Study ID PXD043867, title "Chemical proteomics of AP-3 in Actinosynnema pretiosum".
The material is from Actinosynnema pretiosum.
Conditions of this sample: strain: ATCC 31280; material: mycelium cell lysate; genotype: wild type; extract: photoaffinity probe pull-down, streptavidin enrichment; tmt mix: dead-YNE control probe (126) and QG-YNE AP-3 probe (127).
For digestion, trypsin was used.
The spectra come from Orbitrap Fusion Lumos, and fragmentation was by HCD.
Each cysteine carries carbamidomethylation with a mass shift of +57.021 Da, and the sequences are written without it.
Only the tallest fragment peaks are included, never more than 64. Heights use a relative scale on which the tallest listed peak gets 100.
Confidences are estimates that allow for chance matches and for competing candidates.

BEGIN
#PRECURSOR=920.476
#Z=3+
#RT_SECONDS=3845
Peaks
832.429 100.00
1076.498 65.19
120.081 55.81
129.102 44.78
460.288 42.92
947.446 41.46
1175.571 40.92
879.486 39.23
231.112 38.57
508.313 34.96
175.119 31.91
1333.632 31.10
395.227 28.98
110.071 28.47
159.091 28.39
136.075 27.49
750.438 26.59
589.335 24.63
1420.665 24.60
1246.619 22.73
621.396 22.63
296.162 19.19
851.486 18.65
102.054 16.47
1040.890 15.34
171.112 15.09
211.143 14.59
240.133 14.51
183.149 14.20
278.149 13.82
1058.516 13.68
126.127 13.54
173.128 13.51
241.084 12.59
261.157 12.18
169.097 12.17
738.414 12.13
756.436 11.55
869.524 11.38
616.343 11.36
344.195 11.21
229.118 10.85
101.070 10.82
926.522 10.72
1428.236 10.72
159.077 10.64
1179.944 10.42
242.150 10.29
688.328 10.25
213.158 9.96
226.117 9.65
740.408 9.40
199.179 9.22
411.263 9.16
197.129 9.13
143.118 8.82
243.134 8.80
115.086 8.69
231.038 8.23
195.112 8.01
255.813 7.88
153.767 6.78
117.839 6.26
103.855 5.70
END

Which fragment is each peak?
y1 +R 175.119
y4 +SVV 460.288
y5 +E 589.335
y7 +GW 832.429
y8 +D 947.446
y9 +E 1076.498
y10 +V 1175.571
y11 +A 1246.619
y12 +S 1333.632
y13 +S 1420.665
b7 756.436
b8 +L 869.524
b2-18 231.112
b3-18 344.195
b7-18 738.414
b8-18 851.486
internal AV-28 143.118
internal SA 159.077
internal AV 171.112
internal LP-28 183.149
internal PP 195.112
internal LP 211.143
internal VL 213.158
internal EV 229.118
internal LE 243.134
internal PPT-18 278.149
internal PPT 296.162
internal PPTV 395.227
internal PTVL 411.263
internal PPTVL 508.313
internal PPTVLL 621.396
Imm-E 102.054
Imm-F 120.081
Imm-W 159.091

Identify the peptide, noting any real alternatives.
FTLPPTVLLEEVSSAVEDGWESVVR - very high